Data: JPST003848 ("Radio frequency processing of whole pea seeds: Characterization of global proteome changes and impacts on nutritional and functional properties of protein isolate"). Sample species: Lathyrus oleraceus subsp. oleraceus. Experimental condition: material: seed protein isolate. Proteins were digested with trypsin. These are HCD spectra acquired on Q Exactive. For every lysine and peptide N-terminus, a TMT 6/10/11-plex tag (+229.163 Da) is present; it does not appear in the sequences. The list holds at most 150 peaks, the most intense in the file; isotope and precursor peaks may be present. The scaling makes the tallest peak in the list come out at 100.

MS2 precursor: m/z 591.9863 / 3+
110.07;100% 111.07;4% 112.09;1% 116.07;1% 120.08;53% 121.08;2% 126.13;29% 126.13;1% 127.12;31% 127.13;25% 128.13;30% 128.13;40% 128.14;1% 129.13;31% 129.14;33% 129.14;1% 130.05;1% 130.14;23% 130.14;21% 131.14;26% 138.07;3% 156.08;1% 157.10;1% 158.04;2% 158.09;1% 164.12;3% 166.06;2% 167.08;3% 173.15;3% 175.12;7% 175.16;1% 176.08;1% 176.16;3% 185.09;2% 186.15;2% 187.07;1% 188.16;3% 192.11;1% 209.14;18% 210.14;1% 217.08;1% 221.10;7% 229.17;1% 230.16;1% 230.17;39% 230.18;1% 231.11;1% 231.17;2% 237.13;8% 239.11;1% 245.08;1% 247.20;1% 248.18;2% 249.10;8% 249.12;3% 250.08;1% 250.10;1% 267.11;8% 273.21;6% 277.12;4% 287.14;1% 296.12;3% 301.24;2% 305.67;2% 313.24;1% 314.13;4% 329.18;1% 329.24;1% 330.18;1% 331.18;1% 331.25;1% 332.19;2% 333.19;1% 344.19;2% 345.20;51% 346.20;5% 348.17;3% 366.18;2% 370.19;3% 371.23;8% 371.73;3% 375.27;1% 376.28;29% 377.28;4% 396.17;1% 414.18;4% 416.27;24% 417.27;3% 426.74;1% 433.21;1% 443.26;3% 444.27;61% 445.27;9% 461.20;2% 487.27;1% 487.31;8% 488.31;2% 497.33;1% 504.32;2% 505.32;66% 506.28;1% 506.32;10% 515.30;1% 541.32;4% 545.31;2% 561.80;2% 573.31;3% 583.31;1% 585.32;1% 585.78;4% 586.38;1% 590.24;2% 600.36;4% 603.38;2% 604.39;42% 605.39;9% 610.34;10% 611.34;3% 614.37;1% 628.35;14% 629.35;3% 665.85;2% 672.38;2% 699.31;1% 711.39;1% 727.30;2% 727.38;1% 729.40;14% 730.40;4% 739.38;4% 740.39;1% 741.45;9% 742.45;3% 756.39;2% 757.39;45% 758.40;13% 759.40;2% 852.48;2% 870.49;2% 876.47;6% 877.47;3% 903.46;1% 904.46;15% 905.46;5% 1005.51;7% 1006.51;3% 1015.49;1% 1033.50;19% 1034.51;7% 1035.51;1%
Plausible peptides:
* DVPSEFEHVEK [99%]
Modified residues: only the fixed ones; Calculated mass: 1772.9351 Da; Share of listed intensity explained: 91%; Precursor neutral mass: 1772.937 Da; Order taken from the database: none
Annotation:
immonium H	110.07
immonium H M+1	111.07
immonium F	120.08
immonium F M+1	121.08
reporter	126.13
reporter	126.13
reporter	127.12
reporter	127.13
reporter	128.13
reporter	128.13
reporter	128.14
reporter	129.13
reporter	129.14
reporter	129.14
reporter	130.14
reporter	130.14
reporter	131.14
internal PS-CO	157.10
internal PS-H2O	167.08
internal PS	185.09
internal HV-CO	209.14
internal HV-CO M+1	210.14
internal SE	217.08
intact tag	230.17
intact tag M+1	231.17
internal HV	237.13
internal EH-CO	239.11
internal EH-H2O	249.10
internal EF-CO	249.12
internal EH-H2O M+1	250.10
internal EH	267.11
internal EF	277.12
internal PSE-H2O	296.12
internal PSE	314.13
b1	345.20
b1 M+1	346.20
internal EHV-H2O	348.17
internal EHV	366.18
y4(2+)	371.23
y4(2+) M+1	371.73
y1	376.28
y1 M+1	377.28
internal FEH-H2O	396.17
internal FEH	414.18
a2	416.27
a2 M+1	417.27
y5-H2O(2+)	426.74
b2	444.27
b2 M+1	445.27
internal PSEF	461.20
y2-H2O	487.31
y2-H2O M+1	488.31
y2	505.32
y2 M+1	506.32
b3	541.32
b8(2+)	585.78
y3-H2O	586.38
internal PSEFE	590.24
a4	600.36
y3	604.39
y3 M+1	605.39
b4-H2O	610.34
b4-H2O M+1	611.34
b4	628.35
b4 M+1	629.35
y9(2+)	665.85
internal PSEFEH	727.30
a5	729.40
a5 M+1	730.40
b5-H2O	739.38
b5-H2O M+1	740.39
y4	741.45
y4 M+1	742.45
b5	757.39
b5 M+1	758.40
b5 M+2	759.40
y5-H2O	852.48
y5	870.49
a6	876.47
a6 M+1	877.47
b6	904.46
b6 M+1	905.46
a7	1005.51
a7 M+1	1006.51
b7-H2O	1015.49
b7	1033.50
b7 M+1	1034.51
b7 M+2	1035.51